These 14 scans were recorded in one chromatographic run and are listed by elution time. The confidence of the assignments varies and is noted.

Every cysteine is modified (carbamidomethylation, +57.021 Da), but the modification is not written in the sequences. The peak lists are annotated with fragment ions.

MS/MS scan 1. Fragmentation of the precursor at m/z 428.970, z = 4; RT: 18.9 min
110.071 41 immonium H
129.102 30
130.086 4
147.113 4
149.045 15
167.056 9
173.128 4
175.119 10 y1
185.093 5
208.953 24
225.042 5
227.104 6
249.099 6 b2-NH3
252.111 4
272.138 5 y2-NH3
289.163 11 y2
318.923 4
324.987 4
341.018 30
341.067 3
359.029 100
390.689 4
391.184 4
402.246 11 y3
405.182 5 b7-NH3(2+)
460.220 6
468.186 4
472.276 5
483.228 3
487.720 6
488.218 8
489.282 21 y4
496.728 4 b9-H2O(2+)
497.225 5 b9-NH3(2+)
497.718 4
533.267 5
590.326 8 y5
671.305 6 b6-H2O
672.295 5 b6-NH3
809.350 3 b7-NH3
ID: QHSAQHHPSITSLNR [0.90]
PTMs: none
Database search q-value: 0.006
From protein: Teneurin-3 (TENM3, Q9P273)
Organism: Homo sapiens

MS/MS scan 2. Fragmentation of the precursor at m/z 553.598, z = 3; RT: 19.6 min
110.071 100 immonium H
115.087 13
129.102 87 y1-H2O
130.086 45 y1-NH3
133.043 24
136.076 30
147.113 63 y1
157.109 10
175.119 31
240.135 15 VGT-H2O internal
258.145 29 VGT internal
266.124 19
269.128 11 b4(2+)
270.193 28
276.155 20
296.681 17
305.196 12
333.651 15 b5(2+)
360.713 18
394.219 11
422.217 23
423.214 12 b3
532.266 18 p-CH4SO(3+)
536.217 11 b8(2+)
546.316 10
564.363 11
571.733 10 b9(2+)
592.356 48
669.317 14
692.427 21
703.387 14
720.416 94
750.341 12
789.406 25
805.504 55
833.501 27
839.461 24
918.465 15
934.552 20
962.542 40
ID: ERHNEM[Oxidation]EEAVGTIK [0.90]
PTMs: oxidation on M6
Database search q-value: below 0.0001
From protein: Serine/threonine-protein kinase MRCK beta (CDC42BPB, Q9Y5S2)
Organism: Homo sapiens

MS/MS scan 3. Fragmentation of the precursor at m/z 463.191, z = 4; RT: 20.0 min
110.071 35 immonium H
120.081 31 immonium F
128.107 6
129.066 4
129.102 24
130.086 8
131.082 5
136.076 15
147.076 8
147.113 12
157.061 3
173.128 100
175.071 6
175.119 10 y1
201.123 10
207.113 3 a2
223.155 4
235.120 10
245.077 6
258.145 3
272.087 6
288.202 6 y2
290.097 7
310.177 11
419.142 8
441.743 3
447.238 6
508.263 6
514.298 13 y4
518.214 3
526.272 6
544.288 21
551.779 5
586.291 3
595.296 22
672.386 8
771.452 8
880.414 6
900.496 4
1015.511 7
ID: FSAM[Oxidation]CHSCHSDPEIR [0.60]; else something else [0.40]
Probable second peptide in the scan: SISSDEVKPHYK (3+), giving y1 147.113, b2 201.123, y2 310.177, y3 447.238, y4 544.288, y5 672.386, y6 771.452, y7 900.496

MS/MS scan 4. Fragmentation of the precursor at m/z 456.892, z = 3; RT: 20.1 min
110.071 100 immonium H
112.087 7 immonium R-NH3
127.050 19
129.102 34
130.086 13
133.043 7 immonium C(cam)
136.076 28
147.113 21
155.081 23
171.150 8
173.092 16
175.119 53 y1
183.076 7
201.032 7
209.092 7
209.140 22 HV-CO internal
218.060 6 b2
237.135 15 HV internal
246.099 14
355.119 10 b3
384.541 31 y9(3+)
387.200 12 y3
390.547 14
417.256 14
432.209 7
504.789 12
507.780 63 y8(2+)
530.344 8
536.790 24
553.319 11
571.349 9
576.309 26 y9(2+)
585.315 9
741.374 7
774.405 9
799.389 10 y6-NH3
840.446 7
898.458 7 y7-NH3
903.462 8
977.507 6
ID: GCHVVCIRPDR [0.90]
PTMs: only the fixed ones
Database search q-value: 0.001
From protein: Alpha-tocopherol transfer protein-like (TTPAL, Q9BTX7)
Organism: Homo sapiens

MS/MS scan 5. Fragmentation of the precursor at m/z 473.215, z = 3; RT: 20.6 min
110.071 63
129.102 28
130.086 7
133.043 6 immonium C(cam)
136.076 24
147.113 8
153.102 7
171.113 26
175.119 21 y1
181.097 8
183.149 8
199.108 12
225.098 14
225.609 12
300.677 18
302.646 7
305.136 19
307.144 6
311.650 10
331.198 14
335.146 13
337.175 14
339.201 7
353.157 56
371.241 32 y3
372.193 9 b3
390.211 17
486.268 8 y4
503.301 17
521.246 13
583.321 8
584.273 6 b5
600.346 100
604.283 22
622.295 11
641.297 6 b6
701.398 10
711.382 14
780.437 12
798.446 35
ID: SRQPDGCMDPVR [0.90]
PTMs: only the fixed ones
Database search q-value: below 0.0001
From protein: NEDD4-like E3 ubiquitin-protein ligase WWP1 (WWP1, Q9H0M0)
Organism: Homo sapiens
Probable second peptide in the scan: HSQPATPTPLQSR (3+), giving b2 225.098, b3 353.157, y3 390.211, b5 521.246, y5 600.346, b6 622.295, y7 798.446

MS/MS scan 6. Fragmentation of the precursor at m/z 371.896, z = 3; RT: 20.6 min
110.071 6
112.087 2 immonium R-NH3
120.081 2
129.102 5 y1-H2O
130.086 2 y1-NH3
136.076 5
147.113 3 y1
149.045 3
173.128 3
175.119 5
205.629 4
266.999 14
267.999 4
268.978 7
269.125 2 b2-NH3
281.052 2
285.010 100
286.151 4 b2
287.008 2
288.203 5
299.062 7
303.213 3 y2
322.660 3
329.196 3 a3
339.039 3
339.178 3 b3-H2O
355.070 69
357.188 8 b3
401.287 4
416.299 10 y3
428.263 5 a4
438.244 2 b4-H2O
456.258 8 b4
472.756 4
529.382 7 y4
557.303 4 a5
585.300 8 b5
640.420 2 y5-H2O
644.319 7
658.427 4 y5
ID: ERAVELLRK [0.99]
PTMs: none
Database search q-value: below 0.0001
From protein: Proteasome subunit beta type-2 (PSMB2, P49721)
Organism: Homo sapiens

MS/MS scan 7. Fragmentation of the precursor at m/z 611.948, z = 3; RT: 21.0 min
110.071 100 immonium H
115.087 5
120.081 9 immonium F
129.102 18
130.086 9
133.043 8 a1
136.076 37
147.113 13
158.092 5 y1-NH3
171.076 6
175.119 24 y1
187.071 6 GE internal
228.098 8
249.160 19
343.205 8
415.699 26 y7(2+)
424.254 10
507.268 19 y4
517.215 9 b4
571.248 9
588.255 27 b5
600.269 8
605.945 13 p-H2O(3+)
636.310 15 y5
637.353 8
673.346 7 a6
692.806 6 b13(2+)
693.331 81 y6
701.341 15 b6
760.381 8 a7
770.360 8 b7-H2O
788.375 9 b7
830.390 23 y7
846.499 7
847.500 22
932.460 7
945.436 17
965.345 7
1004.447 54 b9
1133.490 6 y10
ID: CRAEALSTDHGEGFQR [0.99]
PTMs: only the fixed ones
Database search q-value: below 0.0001
From protein: Sialidase-3 (NEU3, Q9UQ49)
Organism: Homo sapiens

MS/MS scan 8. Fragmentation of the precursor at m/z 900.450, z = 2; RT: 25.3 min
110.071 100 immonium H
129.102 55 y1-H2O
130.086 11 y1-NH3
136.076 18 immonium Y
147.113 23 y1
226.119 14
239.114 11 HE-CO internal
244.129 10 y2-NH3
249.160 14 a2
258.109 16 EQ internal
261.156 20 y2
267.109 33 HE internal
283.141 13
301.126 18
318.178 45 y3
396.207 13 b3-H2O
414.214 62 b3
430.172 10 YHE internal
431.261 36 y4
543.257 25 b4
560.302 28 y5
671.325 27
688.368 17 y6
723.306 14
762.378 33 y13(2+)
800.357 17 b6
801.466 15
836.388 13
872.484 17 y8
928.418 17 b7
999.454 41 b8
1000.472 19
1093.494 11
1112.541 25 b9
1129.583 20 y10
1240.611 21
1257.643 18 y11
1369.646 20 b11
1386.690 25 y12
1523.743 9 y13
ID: IYHEQEQALQELGNK [0.99]
PTMs: none
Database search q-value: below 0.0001
From protein: RUN and FYVE domain-containing protein 2 (RUFY2, Q8WXA3)
Organism: Homo sapiens

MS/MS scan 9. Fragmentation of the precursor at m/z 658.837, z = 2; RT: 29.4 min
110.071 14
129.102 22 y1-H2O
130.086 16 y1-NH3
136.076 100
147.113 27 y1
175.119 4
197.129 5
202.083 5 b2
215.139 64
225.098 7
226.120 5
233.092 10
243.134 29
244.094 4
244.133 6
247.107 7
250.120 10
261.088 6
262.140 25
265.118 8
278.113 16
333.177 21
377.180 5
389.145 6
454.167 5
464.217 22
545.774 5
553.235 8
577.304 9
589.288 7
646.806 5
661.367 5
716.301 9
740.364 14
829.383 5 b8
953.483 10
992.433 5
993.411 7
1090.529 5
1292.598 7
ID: SNNPLSSELDLK [0.85]; else something else [0.15]
PTMs: none
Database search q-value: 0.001
From protein: Teneurin-2 (TENM2, Q9NT68)
Organism: Homo sapiens
Probable second peptide in the scan: LEYNYNSHNVYIMADK (3+), giving b2 243.134, y2 262.140, y3 333.177, y4 464.217, y5 577.304, y6 740.364, y8 953.483, y9 1090.529

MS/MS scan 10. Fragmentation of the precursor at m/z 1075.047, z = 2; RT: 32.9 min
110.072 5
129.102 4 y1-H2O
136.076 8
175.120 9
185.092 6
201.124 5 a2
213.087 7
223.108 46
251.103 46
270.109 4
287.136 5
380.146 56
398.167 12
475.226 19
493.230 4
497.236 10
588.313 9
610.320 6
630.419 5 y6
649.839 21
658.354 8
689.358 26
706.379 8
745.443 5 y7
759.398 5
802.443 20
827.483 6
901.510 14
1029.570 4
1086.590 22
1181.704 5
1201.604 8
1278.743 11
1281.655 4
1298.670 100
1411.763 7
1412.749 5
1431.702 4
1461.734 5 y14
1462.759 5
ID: EVTTTGVSNSEEGIDVGTLLK [0.60]; else something else [0.40]

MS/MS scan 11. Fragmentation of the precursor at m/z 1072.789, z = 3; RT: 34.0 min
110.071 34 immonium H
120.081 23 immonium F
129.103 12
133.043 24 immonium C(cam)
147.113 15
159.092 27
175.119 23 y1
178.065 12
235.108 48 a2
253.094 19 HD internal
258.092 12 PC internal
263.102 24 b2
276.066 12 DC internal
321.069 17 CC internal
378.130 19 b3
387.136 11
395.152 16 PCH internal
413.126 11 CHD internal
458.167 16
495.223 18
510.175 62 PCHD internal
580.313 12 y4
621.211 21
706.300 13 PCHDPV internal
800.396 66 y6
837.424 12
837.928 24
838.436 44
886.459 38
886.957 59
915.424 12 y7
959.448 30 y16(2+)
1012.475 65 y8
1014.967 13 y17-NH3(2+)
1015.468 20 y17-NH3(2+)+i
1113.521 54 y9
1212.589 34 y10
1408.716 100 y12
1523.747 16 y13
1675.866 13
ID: DFDCCCLSLQPCHDPVVTPDGYLYER [0.90]
PTMs: only the fixed ones
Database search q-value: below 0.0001
From protein: Nitric oxide synthase-interacting protein (NOSIP, Q9Y314)
Organism: Homo sapiens

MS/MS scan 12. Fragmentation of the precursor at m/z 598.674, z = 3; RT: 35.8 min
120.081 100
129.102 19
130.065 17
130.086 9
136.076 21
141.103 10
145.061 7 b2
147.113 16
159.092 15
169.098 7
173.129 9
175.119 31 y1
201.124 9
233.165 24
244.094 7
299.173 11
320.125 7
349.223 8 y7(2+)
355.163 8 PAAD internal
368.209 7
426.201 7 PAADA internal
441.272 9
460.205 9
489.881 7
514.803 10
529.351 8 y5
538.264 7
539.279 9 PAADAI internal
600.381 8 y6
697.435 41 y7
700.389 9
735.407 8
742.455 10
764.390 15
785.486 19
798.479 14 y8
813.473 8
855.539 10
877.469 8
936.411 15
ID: GSPAADAILTVTPAAAVLR [0.90]
PTMs: none
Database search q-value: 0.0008
From protein: Protein ELFN1 (ELFN1, P0C7U0)
Organism: Homo sapiens

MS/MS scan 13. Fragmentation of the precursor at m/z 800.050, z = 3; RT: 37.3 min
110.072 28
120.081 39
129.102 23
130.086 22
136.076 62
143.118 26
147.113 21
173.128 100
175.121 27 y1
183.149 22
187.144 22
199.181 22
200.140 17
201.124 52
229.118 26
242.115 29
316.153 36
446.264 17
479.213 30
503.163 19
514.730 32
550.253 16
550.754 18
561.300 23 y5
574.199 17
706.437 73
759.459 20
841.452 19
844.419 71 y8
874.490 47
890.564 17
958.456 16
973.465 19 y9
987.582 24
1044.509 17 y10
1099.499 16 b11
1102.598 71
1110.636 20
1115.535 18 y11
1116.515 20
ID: EPAPCAALM[Oxidation]AALAAAEPADSGLER [0.90]
PTMs: oxidation on M9
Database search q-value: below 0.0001
From protein: Protein HGH1 homolog (HGH1, Q9BTY7)
Organism: Homo sapiens

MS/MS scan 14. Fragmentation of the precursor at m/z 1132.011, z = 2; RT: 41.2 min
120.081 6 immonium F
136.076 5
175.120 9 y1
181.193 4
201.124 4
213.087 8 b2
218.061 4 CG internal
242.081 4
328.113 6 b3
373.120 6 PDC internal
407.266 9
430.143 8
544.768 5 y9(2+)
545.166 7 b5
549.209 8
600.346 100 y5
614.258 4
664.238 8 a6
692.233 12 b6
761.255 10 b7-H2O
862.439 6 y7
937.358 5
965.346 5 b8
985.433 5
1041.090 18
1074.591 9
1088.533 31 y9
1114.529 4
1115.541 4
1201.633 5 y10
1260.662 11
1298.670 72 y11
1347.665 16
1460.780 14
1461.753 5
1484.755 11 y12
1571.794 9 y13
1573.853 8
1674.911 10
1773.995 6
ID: DPDCGFSWPLPEFDPSQIR [0.99]
PTMs: only the fixed ones
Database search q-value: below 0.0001
From protein: Folliculin-interacting protein 1 (FNIP1, Q8TF40)
Organism: Homo sapiens

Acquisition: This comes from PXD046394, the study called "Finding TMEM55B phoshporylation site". The material is from Homo sapiens. Recorded for this sample: strain: U2OS; material: cells; genotype: TMEM55B wild type-GFP expression (adenovirus); treatment: sodium arsenite; dose: 300 µM; time: 2 h; extract: GFP pull-down, gel band, chymotrypsin digest. The measurements used Orbitrap Fusion Lumos as the mass spectrometer and HCD for fragmentation.